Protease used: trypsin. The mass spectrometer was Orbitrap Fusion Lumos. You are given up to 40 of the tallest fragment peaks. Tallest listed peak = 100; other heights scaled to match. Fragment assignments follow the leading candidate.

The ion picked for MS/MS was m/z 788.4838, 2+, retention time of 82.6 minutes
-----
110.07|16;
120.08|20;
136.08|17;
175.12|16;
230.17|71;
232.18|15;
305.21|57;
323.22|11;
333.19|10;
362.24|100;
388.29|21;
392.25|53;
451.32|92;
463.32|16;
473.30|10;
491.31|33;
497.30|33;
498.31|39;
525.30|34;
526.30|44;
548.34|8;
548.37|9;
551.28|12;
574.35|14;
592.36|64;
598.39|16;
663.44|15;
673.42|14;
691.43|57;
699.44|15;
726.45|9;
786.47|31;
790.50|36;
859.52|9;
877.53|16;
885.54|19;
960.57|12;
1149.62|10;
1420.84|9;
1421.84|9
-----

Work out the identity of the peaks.
451.32 -> y_1 +K[+304.2071] | 598.39 -> y_2 +F | 699.44 -> y_3 +T | 786.47 -> y_4 +S | 885.54 -> y_5 +V | 392.25 -> b_1 +[+304.2071]-S | 491.31 -> b_2 +V | 592.36 -> b_3 +T | 691.43 -> b_4 +V | 790.50 -> b_5 +V | 877.53 -> b_6 +S | 473.30 -> b_2-18 | 574.35 -> b_3-18 | 673.42 -> b_4-18 | 859.52 -> b_6-18 | 960.57 -> b_7-18 | 463.32 -> a_2 | 663.44 -> a_4 | 120.08 -> imm. F | 305.21 -> cleaved tag

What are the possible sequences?
[+304.2071]-SVTVVSTFK[+304.2071], 0.99

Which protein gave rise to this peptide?
Integrin, alpha 10 (Itga10, E9Q6R1), residues 1081 to 1089.

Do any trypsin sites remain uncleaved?
None present.